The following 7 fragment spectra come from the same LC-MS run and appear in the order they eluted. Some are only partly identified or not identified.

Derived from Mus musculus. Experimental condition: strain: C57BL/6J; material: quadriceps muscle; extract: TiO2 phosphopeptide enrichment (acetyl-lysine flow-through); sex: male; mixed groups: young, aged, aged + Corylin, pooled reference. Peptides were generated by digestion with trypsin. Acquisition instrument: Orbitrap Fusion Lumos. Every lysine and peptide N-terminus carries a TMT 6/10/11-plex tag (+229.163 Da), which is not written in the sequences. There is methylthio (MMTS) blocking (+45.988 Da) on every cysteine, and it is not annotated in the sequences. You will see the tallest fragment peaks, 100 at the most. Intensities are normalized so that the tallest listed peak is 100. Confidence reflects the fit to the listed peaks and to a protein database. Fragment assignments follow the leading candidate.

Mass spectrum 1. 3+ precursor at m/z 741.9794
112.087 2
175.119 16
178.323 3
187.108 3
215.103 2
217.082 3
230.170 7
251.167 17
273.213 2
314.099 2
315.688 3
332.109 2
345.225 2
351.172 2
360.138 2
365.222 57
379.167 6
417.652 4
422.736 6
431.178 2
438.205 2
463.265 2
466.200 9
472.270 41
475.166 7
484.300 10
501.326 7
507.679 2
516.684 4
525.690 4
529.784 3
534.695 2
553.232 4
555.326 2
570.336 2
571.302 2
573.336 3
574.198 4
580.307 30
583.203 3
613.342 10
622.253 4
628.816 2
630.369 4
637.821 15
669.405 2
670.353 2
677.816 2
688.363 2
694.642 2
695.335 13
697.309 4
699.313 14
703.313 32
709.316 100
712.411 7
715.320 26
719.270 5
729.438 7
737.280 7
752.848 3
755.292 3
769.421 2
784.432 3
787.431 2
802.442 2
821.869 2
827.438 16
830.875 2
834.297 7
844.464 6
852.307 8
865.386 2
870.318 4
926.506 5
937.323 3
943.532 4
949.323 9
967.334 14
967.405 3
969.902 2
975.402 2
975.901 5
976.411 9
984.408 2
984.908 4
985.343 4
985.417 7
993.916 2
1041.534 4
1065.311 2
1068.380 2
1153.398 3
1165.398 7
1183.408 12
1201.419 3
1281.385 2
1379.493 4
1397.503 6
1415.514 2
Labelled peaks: y1 +R at 175.119 | y4 +GLR at 501.326 | y4++ at 251.167 | y5 +E at 630.369 | y5++ at 315.688 | y6 +V at 729.438 | y6++ at 365.222 | y7 +D at 844.464 | y7++ at 422.736 | y8 +V at 943.532 | y8++ at 472.270 | y9++ +D at 529.784 | y10++ +T at 580.307 | y11++ +D at 637.821 | y12++ +D at 695.335 | y13++ +D at 752.848 | b1 +C at 379.167 | b2 +S at 466.200 | b3 +S at 553.232 | b7 at 1065.311 | b9 +TD at 1281.385 | y4-NH3 at 484.300 | y5-NH3 at 613.342 | y6-NH3 at 712.411 | y7-NH3 at 827.438 | y8-NH3 at 926.506 | y8-H2O++ at 463.265 | y9-NH3 at 1041.534 | y10-H2O++ at 571.302 | y11-H2O++ at 628.816 | y15-H3PO4++ at 830.875 | b4-H3PO4 at 622.253 | b5-H3PO4 at 737.280 | b6-H3PO4 at 852.307 | b7-H3PO4 at 967.334 | b8-H3PO4 at 1068.380 | b9-H3PO4 at 1183.408 | b11-H3PO4 at 1397.503 | b16-H3PO4++ at 976.411 | a1 at 351.172 | a2 at 438.205 | parent-H3PO4+++ at 709.316 | int. DV-CO at 187.108 | int. DV at 215.103 | int. DT at 217.082 | int. DDT-H2O at 314.099 | int. DDT at 332.109 | int. DTDV at 431.178 | R-NH3 immonium at 112.087 | tag ion at 230.170
Best match: CSSS(ph)DDDTDVDVEGLRR - high
PTMs: phosphorylation on S4
Formula: C80[13C]4H140N24[15N]O39PS2
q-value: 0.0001

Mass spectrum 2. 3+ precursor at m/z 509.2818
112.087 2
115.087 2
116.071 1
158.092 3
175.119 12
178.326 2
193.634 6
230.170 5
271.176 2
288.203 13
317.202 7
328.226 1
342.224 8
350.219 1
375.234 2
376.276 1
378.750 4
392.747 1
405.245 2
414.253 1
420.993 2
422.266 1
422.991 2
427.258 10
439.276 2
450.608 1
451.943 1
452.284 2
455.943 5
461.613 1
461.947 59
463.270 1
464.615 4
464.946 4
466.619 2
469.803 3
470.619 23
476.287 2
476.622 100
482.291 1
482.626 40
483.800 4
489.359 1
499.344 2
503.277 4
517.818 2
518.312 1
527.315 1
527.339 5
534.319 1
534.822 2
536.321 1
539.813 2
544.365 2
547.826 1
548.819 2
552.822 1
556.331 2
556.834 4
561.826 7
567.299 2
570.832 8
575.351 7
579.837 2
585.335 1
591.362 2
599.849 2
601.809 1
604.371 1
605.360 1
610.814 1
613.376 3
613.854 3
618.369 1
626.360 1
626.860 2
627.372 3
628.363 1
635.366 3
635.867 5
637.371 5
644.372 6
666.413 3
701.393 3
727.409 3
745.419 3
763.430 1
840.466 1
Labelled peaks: y1 +R at 175.119 | y2 +L at 288.203 | y3 +S at 375.234 | y5 +LS at 575.351 | b1 +S at 317.202 | b2 +P at 414.253 | b3 +L at 527.339 | b4++ +R at 342.224 | b5++ +T at 392.747 | y1-NH3 at 158.092 | y2-NH3 at 271.176 | y6-H3PO4 at 644.372 | y7-H3PO4 at 745.419 | y10-H3PO4++ at 556.331 | b4-NH3 at 666.413 | b6-H3PO4++ at 427.258 | b7-H3PO4++ at 483.800 | b8-H3PO4++ at 527.315 | b8-H2O++ at 567.299 | b9-H3PO4++ at 570.832 | b9-H2O++ at 610.814 | b10-H3PO4++ at 627.372 | a3 at 499.344 | parent-H3PO4+++ at 476.622 | parent-H2O+++ at 503.277 | R-NH3 immonium at 112.087 | tag ion at 230.170
Best match: SPLRTS(ph)LSSLR - very high
PTMs: phosphorylation on S6
Formula: C59[13C]4H114N18[15N]O22P

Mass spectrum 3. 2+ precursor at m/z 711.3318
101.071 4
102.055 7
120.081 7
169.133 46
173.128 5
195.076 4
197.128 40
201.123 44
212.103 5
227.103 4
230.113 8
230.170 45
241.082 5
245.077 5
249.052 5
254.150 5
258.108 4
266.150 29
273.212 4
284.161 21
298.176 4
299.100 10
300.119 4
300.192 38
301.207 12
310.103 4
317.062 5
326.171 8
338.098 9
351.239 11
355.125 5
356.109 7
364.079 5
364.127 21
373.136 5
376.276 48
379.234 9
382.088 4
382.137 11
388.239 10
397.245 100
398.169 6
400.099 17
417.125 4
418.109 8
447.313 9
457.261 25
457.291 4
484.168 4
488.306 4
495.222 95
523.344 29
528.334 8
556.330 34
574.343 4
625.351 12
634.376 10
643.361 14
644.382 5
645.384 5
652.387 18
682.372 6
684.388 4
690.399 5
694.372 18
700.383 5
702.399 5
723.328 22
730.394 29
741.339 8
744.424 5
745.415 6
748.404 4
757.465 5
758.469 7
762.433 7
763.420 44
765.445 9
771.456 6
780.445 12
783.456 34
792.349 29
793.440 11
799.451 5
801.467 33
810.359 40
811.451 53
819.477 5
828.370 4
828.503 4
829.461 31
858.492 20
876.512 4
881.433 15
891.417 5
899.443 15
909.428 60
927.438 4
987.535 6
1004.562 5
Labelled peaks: y2 +S(ph)I at 299.100 | y3 +V at 398.169 | y4 +P at 495.222 | b1 +A at 301.207 | b2 +S at 388.239 | b5 +S(ph)VS at 741.339 | b6 +S at 828.370 | b7 +V at 927.438 | y2-H3PO4 at 201.123 | y3-H3PO4 at 300.192 | y4-H3PO4 at 397.245 | b3-H3PO4 at 457.261 | b4-H3PO4 at 556.330 | b5-H3PO4 at 643.361 | b5-H2O at 723.328 | b6-H3PO4 at 730.394 | b6-H2O at 810.359 | b7-H3PO4 at 829.461 | b7-H2O at 909.428 | a1 at 273.212 | a7 at 899.443 | int. SVP-H2O at 266.150 | int. SVP at 284.161 | int. PVS(ph) at 364.127 | tag ion at 230.170
Best match: ASS(ph)VSSVPVS(ph)I - high or ASSVS(ph)SVPVS(ph)I - very low
Localization is not certain.
PTMs: phosphorylation on S3 and phosphorylation on S10
Formula: C52[13C]4H99N12[15N]O25P2

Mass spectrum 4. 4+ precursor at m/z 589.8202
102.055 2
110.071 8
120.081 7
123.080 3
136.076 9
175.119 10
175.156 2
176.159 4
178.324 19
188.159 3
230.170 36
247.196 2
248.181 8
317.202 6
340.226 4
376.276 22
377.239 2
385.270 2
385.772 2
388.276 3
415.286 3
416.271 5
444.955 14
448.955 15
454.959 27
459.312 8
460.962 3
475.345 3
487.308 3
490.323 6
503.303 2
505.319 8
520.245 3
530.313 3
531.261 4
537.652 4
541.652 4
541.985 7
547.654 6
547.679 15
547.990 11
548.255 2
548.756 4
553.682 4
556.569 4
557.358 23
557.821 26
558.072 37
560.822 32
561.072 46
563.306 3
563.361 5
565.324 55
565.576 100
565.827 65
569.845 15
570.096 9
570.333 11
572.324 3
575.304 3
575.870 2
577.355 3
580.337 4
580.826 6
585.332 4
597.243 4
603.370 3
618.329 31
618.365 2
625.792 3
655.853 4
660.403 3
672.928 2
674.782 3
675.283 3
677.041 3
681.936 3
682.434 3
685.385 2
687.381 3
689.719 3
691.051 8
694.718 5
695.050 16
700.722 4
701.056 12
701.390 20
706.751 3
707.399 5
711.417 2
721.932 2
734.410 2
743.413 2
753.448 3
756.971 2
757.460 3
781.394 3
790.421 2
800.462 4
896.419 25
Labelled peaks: y1 +R at 175.119 | y3++ +FK at 340.226 | b1 +S at 317.202 | b2 +V at 416.271 | b3 +S at 503.303 | b4 +D at 618.329 | b5 +Y at 781.394 | b6 +D at 896.419 | b8++ +GK at 655.853 | y8-H3PO4++ at 681.936 | b11-H3PO4++ at 790.421 | a2 at 388.276 | parent-H3PO4++++ at 565.324 | F immonium at 120.081 | Y immonium at 136.076 | tag ion at 230.170 | parent-H3PO4++++ M+1 at 565.576 | parent-H3PO4++++ M+2 at 565.827 | y8-H3PO4++ M+1 at 682.434
Best match: SVSDYDGKLSS(ph)FKR - low or SVSDYDGKLS(ph)SFKR - low
Localization is not certain.

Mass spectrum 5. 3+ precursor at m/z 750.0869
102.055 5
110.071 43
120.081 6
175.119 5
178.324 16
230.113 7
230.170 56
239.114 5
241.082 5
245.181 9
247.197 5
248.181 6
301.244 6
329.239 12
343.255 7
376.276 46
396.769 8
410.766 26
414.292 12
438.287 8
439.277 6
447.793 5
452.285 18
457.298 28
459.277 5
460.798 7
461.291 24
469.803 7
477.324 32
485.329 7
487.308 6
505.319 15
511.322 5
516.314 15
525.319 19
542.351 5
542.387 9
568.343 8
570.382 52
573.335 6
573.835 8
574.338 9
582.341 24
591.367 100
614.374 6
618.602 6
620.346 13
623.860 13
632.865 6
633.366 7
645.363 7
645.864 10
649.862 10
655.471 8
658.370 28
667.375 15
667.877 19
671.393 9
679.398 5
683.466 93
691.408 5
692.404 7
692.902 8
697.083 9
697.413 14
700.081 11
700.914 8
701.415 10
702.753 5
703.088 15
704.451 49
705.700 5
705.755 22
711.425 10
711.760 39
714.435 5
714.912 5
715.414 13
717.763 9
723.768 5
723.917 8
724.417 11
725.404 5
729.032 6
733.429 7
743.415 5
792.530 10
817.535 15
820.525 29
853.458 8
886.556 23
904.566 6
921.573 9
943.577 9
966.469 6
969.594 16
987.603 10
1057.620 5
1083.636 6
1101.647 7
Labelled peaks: y1 +K at 376.276 | y2 +T at 477.324 | y3 +N at 591.367 | y4 +I at 704.451 | y5 +L at 817.535 | y6 +S at 904.566 | b1 +V at 329.239 | b2 +Q at 457.298 | b3 +L at 570.382 | b4 +L at 683.466 | b5 +H at 820.525 | b5++ at 410.766 | b6 +T at 921.573 | b6++ at 461.291 | b7++ +Q at 525.319 | b8++ +N at 582.341 | y3-NH3 at 574.338 | y6-H2O at 886.556 | y7-H3PO4 at 987.603 | y8-H3PO4 at 1101.647 | b6-H2O++ at 452.285 | b7-H2O++ at 516.314 | b8-H2O++ at 573.335 | b9-H3PO4++ at 623.860 | b10-H3PO4++ at 667.375 | b11-H3PO4++ at 723.917 | a1 at 301.244 | a3 at 542.387 | a4 at 655.471 | a5 at 792.530 | int. TQ at 230.113 | int. HT at 239.114 | H immonium at 110.071 | tag ion at 230.170 | b8-H2O++ M+1 at 573.835 | b10-H3PO4++ M+1 at 667.877 | b11-H3PO4++ M+1 at 724.417
Best match: VQLLHTQNT(ph)SLINTK - low or VQLLHTQNTS(ph)LINTK - very low
Localization is not certain.

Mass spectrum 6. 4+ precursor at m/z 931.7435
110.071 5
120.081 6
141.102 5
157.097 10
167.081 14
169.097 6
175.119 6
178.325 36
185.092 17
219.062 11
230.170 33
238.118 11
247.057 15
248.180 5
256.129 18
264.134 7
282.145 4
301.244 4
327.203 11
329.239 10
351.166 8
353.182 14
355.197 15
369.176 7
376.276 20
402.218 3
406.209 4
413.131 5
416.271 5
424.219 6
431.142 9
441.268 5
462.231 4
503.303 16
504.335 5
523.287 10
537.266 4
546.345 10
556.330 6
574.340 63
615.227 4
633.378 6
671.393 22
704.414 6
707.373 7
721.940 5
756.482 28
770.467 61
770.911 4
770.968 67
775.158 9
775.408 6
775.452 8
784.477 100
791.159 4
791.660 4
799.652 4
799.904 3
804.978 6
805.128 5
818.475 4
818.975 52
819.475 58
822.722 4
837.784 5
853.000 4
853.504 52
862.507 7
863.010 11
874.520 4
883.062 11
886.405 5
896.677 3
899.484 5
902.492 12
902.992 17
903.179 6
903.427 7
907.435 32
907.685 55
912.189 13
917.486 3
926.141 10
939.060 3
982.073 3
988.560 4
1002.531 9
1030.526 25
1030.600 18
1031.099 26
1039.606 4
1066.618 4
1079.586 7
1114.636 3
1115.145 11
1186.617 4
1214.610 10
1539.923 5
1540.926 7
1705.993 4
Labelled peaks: y1 +K at 376.276 | y2 +Q at 504.335 | y3 +E at 633.378 | y4 +A at 704.414 | y5 +A at 775.452 | y6 +V at 874.520 | y7 +N at 988.560 | y9++ +PK at 721.940 | y10 +P at 1539.923 | y10++ at 770.467 | y12++ +PS(ph) at 902.492 | y16++ at 1079.586 | b1 +V at 329.239 | b2 +S at 416.271 | b3 +S at 503.303 | b4 +A at 574.340 | b5 +P at 671.393 | b6 +I at 784.477 | b8 +PC at 1030.526 | b10 +PS at 1214.610 | y11-H3PO4++ at 804.978 | y12-H3PO4 at 1705.993 | y12-H3PO4++ at 853.504 | y15-H3PO4++ at 982.073 | y16-H3PO4++ at 1030.600 | y18-H3PO4++ at 1114.636 | b4-H2O at 556.330 | a1 at 301.244 | a4 at 546.345 | a6 at 756.482 | a8 at 1002.531 | a10 at 1186.617 | int. SAP-H2O at 238.118 | int. SAP at 256.129 | int. PSP-H2O at 264.134 | int. PSP at 282.145 | int. PSPA at 353.182 | int. PSAV at 355.197 | int. PSPS at 369.176 | int. PAPSA at 424.219 | int. PCPS at 431.142 | int. PAPSAV at 523.287 | int. PSPSPA at 537.266 | int. PCPSPS at 615.227 | tag ion at 230.170 | y10++ M+1 at 770.968 | y12++ M+1 at 902.992 | y16-H3PO4++ M+1 at 1031.099 | y10 M+1 at 1540.926
Best match: VSSAPIPCPSPSPAPSAVPS(ph)PPKNVAAEQK - very high
PTMs: phosphorylation on S20
Formula: C153[13C]12H271N37[15N]3O50PS2
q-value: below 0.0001

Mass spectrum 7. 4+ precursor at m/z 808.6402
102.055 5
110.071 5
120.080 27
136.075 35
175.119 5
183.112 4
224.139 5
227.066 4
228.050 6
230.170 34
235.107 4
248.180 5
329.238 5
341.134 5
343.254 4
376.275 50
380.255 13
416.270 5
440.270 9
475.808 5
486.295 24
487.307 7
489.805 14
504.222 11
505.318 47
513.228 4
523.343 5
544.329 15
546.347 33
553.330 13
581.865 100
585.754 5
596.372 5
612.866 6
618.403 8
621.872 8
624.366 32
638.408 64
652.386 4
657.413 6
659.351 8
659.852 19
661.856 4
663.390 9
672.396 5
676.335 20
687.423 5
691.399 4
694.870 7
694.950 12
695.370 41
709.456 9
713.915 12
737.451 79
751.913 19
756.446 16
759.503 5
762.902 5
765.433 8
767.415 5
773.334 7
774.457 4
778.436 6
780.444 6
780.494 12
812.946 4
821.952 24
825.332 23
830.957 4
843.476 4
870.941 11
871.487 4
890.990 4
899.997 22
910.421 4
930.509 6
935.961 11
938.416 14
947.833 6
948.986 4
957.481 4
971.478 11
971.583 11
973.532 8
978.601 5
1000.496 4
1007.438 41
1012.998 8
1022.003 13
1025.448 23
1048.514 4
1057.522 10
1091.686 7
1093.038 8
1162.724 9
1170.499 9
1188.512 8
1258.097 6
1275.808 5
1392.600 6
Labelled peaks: y1 +R at 175.119 | y4 +QVK at 759.503 | y4++ at 380.255 | y6 +PD at 971.583 | y6++ at 486.295 | y9++ +GLT(ph) at 661.856 | y11++ +TT at 762.902 | y13++ +SE at 870.941 | y15++ +GV at 948.986 | b4 at 676.335 | b5 +C at 825.332 | b6 +L at 938.416 | b7 +S at 1025.448 | b8 +Y at 1188.512 | b10 +FG at 1392.600 | y9-H3PO4++ at 612.866 | y10-H3PO4++ at 663.390 | y11-H3PO4++ at 713.915 | y12-H3PO4++ at 778.436 | y13-H3PO4++ at 821.952 | y14-H3PO4++ at 871.487 | y15-H3PO4++ at 899.997 | y16-H3PO4++ at 973.532 | b7-H2O at 1007.438 | b8-H2O at 1170.499 | a6 at 910.421 | E immonium at 102.055 | F immonium at 120.080 | Y immonium at 136.075 | tag ion at 230.170
Best match: STEECLSYFGVSETTGLT(ph)PDQVKR - moderate or STEECLSYFGVSETT(ph)GLTPDQVKR - very low or STEECLSYFGVSET(ph)TGLTPDQVKR - very low
Localization is not certain.